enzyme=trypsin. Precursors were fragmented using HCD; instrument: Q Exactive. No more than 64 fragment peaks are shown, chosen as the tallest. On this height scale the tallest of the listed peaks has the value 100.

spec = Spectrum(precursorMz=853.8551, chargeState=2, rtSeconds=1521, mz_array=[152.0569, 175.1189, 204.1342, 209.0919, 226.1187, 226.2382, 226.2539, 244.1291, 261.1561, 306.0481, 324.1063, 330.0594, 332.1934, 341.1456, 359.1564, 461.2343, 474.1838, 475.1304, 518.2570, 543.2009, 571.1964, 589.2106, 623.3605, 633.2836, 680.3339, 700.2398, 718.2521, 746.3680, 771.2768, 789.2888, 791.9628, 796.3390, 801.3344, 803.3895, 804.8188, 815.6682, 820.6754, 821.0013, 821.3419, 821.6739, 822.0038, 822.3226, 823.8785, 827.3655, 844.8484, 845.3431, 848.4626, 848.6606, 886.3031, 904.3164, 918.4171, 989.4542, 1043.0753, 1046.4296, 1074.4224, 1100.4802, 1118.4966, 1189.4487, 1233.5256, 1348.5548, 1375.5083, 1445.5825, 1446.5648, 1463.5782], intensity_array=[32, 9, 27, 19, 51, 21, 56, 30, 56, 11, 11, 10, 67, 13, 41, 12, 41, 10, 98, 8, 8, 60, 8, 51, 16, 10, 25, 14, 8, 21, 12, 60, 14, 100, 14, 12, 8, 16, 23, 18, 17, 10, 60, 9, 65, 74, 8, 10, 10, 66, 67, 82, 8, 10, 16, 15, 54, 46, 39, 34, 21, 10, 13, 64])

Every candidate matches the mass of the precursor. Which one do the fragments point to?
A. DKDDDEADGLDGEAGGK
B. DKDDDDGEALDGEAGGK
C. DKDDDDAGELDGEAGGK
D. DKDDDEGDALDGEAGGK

A, that is, DKDDDEADGLDGEAGGK. Matched b and y ion counts: 25 for A, 20 for B, 20 for C and 22 for D.

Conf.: 99%
Fragment matches: y2 at 204.1342; b2-18 at 226.1187; b2 at 244.1291; y3 at 261.1561; y4 at 332.1934; b3-18 at 341.1456; b3 at 359.1564; y5 at 461.2343; b4 at 474.1838; int. DDDE at 475.1304; y6 at 518.2570; b5-18 at 571.1964; b5 at 589.2106; y7 at 633.2836; b6-18 at 700.2398; b6 at 718.2521; y8 at 746.3680; b7-18 at 771.2768; b7 at 789.2888; y16^2+ at 796.3390; y9 at 803.3895; precursor-18^2+ at 844.8484; precursor-17^2+ at 845.3431; b8-18 at 886.3031; b8 at 904.3164; y10 at 918.4171; y11 at 989.4542; a10 at 1046.4296; b10 at 1074.4224; y12-18 at 1100.4802; y12 at 1118.4966; b11 at 1189.4487; y13 at 1233.5256; y14 at 1348.5548; b13 at 1375.5083; y15 at 1463.5782